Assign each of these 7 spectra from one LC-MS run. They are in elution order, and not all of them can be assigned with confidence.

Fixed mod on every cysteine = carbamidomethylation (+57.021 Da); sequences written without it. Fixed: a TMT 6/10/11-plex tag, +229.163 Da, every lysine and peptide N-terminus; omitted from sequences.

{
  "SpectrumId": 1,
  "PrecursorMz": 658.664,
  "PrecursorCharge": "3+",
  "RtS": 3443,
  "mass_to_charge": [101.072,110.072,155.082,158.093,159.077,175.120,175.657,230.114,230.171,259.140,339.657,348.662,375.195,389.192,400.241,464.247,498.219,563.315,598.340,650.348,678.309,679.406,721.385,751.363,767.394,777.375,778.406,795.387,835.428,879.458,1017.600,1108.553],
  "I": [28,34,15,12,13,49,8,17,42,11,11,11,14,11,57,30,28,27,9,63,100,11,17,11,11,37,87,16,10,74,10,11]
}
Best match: TS[Phospho]PTVATQTGASVTSTR
Assignment confidence: 85%
Runners-up: T[Phospho]SPTVATQTGASVTSTR, probability 10%
The peaks do not settle the modification site.
Elemental formula: C75[13C]4H138N22[15N]O33P; Source protein: Protein FAM117B (Fam117b, Q3U3E2); Measured neutral mass: 1972.970 Da
Annotation, assuming the first: 678.309: b4-H2O; 778.406: y8; 879.458: y9; 650.348: y6; 400.241: b2-H3PO4; 175.120: y1; 230.171: whole tag; 777.375: b5-H2O; 464.247: y4; 498.219: b2; 101.072: immonium Q; 563.315: y5; 230.114: internal TQ; 721.385: y7; 795.387: b5; 159.077: internal TG; 158.093: y1-NH3; 1108.553: y11; 259.140: y2-NH3; 767.394: a5; 598.340: b4-H3PO4

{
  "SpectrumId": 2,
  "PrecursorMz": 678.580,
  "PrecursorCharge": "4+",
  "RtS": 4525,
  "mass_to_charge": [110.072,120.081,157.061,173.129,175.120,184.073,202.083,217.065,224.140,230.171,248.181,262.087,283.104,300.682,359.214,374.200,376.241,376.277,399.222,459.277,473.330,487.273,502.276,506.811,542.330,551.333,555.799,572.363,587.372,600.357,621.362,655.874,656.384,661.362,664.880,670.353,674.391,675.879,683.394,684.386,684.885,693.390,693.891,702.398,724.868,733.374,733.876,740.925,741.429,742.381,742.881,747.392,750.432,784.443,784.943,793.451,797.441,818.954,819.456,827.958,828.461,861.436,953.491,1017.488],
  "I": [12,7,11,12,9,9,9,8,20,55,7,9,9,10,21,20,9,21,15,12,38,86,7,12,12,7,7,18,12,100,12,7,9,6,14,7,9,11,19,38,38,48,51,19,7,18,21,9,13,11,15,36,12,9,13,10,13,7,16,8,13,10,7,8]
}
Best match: EQLM[Oxidation]NS[Phospho]SLGSGTASLRS[Phospho]NPK
Assignment confidence: 60%
Runners-up: EQLM[Oxidation]NS[Phospho]SLGSGTAS[Phospho]LRSNPK, probability 25%; EQLM[Oxidation]NSS[Phospho]LGSGTASLRS[Phospho]NPK, probability 10%
The peaks do not settle the modification site.
Source protein: Disks large homolog 4 (Dlg4, Q62108); Measured neutral mass: 2710.291 Da
Annotation, assuming the first: 600.357: b3; 487.273: b2; 230.171: whole tag; 693.891: y12-H3PO4^2+ 13C; 693.390: y12-H3PO4^2+; 473.330: y2; 747.392: b4; 733.876: y12-H2O^2+ 13C; 359.214: b1; 376.277: y1; 683.394: b4-CH4SO; 572.363: a3; 733.374: y12-H2O^2+; 742.881: y12^2+ 13C; 664.880: y11-H3PO4^2+; 797.441: b5-CH4SO; 542.330: y8-H3PO4^2+; 459.277: a2; 506.811: y7-H3PO4^2+; 621.362: y10-H3PO4^2+; 587.372: y3; 742.381: y12^2+; 793.451: y14-H3PO4^2+; 861.436: b5; 262.087: internal M[Oxidation]N; 202.083: internal GSG; 184.073: internal GSG-H2O; 1017.488: b7-H3PO4; 670.353: y10^2+; 555.799: y7^2+

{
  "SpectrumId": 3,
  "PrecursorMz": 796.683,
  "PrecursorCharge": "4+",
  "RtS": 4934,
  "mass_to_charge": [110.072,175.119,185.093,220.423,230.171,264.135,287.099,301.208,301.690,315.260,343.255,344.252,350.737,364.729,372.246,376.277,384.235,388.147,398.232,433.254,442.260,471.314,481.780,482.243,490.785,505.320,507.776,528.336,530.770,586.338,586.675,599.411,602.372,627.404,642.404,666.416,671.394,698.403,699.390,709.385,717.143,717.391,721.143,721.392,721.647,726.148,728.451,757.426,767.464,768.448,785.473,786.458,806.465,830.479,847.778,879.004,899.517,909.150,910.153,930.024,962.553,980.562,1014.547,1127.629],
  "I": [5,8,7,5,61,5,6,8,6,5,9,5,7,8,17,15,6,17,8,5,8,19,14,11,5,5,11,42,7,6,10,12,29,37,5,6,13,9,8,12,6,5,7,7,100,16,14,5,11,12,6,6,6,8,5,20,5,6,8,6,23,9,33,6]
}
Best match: AAVGVTGNDITTPPNKEPPPS[Phospho]PEK
Assignment confidence: 99%
Elemental formula: C129[13C]12H231N31[15N]3O46P; Source protein: Microtubule-associated protein 4 (Map4, P27546); Measured neutral mass: 3182.703 Da
Annotation: 230.171: whole tag; 528.336: b4; 627.404: b5; 1014.547: b9; 602.372: y3; 962.553: y7-H3PO4; 879.004: y12-H3PO4^2+; 471.314: b3; 372.246: b2; 388.147: internal TGND; 376.277: y1; 481.780: y7-H3PO4^2+; 728.451: b6; 671.394: y4-H3PO4; 768.448: y5-H3PO4; 599.411: a5; 767.464: b7-H2O; 482.243: y6^2+; 698.403: internal PNKE; 301.208: b1; 830.479: y11-H3PO4^2+; 530.770: y7^2+; 785.473: b7; 666.416: internal PPNK; 287.099: internal GND; 1127.629: b10; 301.690: y3^2+; 344.252: a2; 433.254: y6-H3PO4^2+; 899.517: b8; 505.320: y2

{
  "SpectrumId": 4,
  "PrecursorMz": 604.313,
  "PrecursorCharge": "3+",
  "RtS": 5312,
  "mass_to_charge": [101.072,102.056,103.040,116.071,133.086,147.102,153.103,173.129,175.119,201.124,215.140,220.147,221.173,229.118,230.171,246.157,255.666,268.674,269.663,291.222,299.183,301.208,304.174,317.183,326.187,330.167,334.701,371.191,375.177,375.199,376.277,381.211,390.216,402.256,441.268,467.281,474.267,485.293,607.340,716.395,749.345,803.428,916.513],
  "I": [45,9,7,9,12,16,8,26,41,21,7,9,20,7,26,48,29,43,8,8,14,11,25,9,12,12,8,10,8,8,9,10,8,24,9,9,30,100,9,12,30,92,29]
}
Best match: ATT[Phospho]PSQLSIEVEAR
Assignment confidence: 95%
Elemental formula: C71[13C]4H129N19[15N]O29P; Source protein: NHS-like protein 2 (Nhsl2, B1AXH1); Measured neutral mass: 1809.917 Da
Annotation: 485.293: b3-H3PO4; 803.428: y7; 246.157: y2; 101.072: immonium Q; 175.119: y1; 749.345: b5-H2O; 474.267: y4; 916.513: y8; 230.171: whole tag; 173.129: internal LS-CO; 402.256: b2; 201.124: internal LS; 330.167: internal SIE; 716.395: y6; 301.208: b1; 102.056: immonium E; 375.199: y3; 229.118: internal EV

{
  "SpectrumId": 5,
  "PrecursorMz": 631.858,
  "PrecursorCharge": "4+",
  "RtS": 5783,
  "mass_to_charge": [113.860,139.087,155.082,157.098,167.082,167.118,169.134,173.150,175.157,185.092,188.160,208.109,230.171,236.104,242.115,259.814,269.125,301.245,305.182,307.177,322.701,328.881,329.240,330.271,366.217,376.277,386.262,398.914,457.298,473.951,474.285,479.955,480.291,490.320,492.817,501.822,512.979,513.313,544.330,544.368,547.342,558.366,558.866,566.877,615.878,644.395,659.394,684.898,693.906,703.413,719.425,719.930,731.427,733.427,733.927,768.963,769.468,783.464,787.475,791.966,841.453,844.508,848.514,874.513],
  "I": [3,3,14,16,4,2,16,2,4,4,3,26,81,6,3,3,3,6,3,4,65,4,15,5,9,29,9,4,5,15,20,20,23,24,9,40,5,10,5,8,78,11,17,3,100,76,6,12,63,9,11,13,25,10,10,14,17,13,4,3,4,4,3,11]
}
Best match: VGASTKLDSS[Phospho]PVLSPGNK
Assignment confidence: 95%
Elemental formula: C99[13C]12H190N24[15N]3O36P; Source protein: Misshapen-like kinase 1 (Mink1, Q9JM52); Measured neutral mass: 2523.403 Da
Annotation: 615.878: b8^2+; 230.171: whole tag; 547.342: y3; 644.395: y4; 322.701: y4^2+; 693.906: b10-H3PO4^2+; 501.822: b6^2+; 376.277: y1; 731.427: y5; 490.320: y2; 157.098: internal SP-CO; 329.240: b1; 155.082: internal PG; 558.366: b7^2+; 386.262: b2; 366.217: y5^2+; 492.817: b6-H2O^2+; 659.394: b9^2+; 301.245: a1; 457.298: b3; 544.330: b4; 167.082: internal SP-H2O; 185.092: internal SP; 844.508: y6; 791.966: b12-H3PO4^2+; 848.514: b13-H3PO4^2+; 269.125: internal PGN; 242.115: internal SPG

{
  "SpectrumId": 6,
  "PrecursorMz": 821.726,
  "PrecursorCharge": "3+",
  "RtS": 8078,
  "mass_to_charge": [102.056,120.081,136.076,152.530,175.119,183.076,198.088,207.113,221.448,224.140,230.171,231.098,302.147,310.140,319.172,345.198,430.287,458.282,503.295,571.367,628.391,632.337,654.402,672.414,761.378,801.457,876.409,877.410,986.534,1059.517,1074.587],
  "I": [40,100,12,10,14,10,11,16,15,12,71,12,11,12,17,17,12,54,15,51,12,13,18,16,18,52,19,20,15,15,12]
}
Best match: DLLTEGQSFSS[Phospho]LDEEALGSR
Assignment confidence: 40%
Runners-up: DLLTEGQSFS[Phospho]SLDEEALGSR, probability 40%; DLLTEGQS[Phospho]FSSLDEEALGSR, probability 20%
The peaks do not settle the modification site.
Source protein: Phosphatidylinositol 4-phosphate 5-kinase type-1 beta (Pip5k1b, P70181); Measured neutral mass: 2462.156 Da
Annotation, assuming the first: 120.081: immonium F; 230.171: whole tag; 458.282: b2; 801.457: b5; 571.367: b3; 102.056: immonium E; 877.410: y8 13C; 876.409: y8; 654.402: b4-H2O; 761.378: y7; 319.172: y3; 345.198: b1; 672.414: b4; 986.534: b7; 503.295: y5; 175.119: y1; 632.337: y6; 231.098: internal TE; 430.287: a2; 302.147: y3-NH3

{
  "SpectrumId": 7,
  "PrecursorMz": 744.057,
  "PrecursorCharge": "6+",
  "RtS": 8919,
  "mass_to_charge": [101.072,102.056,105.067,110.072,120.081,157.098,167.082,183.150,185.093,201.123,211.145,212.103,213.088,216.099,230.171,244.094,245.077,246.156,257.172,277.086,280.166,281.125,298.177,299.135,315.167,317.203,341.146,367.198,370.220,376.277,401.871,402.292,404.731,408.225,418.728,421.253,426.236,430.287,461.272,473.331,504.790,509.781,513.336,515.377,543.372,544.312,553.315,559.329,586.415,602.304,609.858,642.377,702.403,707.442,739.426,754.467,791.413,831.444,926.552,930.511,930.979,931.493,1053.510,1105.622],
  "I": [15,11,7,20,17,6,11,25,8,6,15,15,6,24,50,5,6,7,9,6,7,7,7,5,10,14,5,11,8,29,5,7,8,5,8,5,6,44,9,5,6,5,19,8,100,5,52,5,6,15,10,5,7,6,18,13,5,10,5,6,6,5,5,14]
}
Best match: SLLPNSSQDELM[Oxidation]EVEKSEQPLSQVLPSLS[Phospho]PEHK
Assignment confidence: 85%
Runners-up: another sequence or form, probability 15%
Elemental formula: C182[13C]12H320N44[15N]3O67PS; Source protein: Serine/arginine repetitive matrix protein 2 (Srrm2, Q8BTI8); Measured neutral mass: 4458.298 Da
Annotation: 543.372: b3; 553.315: y8-H3PO4^2+; 230.171: whole tag; 430.287: b2; 376.277: y1; 183.150: internal LP-CO; 216.099: internal SQ; 110.072: immonium H; 513.336: y2; 739.426: y4; 101.072: immonium Q; 212.103: internal PN; 602.304: y8^2+; 211.145: internal LP; 1105.622: y8-H3PO4; 317.203: b1; 754.467: b5; 167.082: internal PS-H2O; 102.056: immonium E; 609.858: y9-H3PO4^2+; 315.167: internal SQV; 461.272: y6-H3PO4^2+; 257.172: y2^2+; 185.093: internal PS; 515.377: a3; 404.731: y5-H3PO4^2+; 370.220: y4^2+; 702.403: internal KSEQ; 298.177: internal PLS; 281.125: internal PNS-H2O; 402.292: a2; 280.166: internal PLS-H2O; 426.236: internal QPLS; 245.077: internal DE; 504.790: y7-H3PO4^2+; 277.086: internal M[Oxidation]E; 201.123: internal LS; 157.098: internal PS-CO; 299.135: internal PNS; 244.094: internal QD; 401.871: y8^3+; 642.377: y3

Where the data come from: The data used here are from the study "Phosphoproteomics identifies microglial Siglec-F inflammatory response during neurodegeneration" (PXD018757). The origin of the sample is Mus musculus. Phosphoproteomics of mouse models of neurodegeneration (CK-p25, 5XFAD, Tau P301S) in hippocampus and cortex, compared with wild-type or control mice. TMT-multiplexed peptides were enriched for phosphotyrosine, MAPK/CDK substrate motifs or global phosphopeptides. Experimental condition: method: TMT labelled, phosphopeptide enrichment, LC-MS/MS. Cleavage enzyme: trypsin. The spectra were recorded with HCD fragmentation.